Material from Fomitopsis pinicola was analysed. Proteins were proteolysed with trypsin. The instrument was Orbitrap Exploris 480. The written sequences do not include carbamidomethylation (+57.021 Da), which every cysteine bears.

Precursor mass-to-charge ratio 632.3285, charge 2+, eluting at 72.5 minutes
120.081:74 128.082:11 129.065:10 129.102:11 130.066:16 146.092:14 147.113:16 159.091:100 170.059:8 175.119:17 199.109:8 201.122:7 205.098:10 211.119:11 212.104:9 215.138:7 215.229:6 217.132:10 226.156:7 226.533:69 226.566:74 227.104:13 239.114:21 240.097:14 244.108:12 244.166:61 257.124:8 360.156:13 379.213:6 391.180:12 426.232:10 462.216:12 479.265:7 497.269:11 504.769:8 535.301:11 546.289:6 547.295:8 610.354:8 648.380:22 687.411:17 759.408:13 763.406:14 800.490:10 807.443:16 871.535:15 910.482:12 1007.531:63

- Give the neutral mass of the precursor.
  1262.642 Da, i.e. (m/z − 1.00728) × 2.

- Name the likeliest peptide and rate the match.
  QQPFDLGVGFR
Assignment confidence: 99%

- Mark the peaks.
  immonium F: 120.081
y9: 1007.531
y6: 648.380
b2-H2O: 239.114
y1: 175.119
y7: 763.406
b2-NH3: 240.097
int(PFD): 360.156
y8: 910.482
y5: 535.301
b2: 257.124
y3: 379.213

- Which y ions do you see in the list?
  y1, y3, y5, y6, y7, y8 and y9.

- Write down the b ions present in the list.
  b2.